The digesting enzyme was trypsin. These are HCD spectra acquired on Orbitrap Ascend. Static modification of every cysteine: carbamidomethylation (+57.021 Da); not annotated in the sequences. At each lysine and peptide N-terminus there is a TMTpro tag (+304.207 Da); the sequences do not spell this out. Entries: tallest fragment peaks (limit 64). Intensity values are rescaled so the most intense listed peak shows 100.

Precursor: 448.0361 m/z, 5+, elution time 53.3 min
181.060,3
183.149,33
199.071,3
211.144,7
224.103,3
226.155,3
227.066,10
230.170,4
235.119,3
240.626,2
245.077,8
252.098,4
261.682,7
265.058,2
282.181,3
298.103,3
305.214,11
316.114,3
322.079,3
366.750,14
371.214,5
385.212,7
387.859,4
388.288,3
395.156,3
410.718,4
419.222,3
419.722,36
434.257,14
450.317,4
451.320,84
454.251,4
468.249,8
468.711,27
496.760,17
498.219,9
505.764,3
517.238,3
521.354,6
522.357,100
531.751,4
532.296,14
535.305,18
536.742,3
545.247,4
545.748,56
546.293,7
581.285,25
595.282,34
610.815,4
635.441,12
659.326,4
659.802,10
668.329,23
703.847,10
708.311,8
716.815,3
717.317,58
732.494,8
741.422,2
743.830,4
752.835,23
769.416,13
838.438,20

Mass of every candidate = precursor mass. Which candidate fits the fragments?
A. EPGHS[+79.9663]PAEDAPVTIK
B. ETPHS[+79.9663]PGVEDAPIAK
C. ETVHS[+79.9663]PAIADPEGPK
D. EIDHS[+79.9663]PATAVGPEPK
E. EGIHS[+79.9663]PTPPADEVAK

(B)

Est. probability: 99%
Ion assignments: y1 451.32, y2 522.36, y2^2 261.68, y3 635.44, y4 732.49, y4^2 366.75, b1 434.26, b2 535.31, b4 769.42, b4^2 385.21, b5^2 468.71, b6^2 517.24, b7^2 545.75, b8^2 595.28, b9^2 659.80, b10^2 717.32, b11^2 752.84, b5-H3PO4 838.44, b5-H3PO4^2 419.72, b6-H3PO4^2 468.25, b7-H3PO4^2 496.76, b7-H2O^2 536.74, b8-H3PO4^2 546.29, b9-H3PO4^2 610.82, b10-H3PO4^2 668.33, b10-H2O^2 708.31, b11-H3PO4^2 703.85, b11-H2O^2 743.83, a4 741.42, internal PI-CO 183.15, internal PI 211.14, internal ED-H2O 227.07, internal PH 235.12, internal ED 245.08, internal S[+79.9663]P 265.06, internal API 282.18, internal EDA-H2O 298.10, internal EDA 316.11, internal S[+79.9663]PG 322.08, internal PGVED 498.22, intact tag 305.21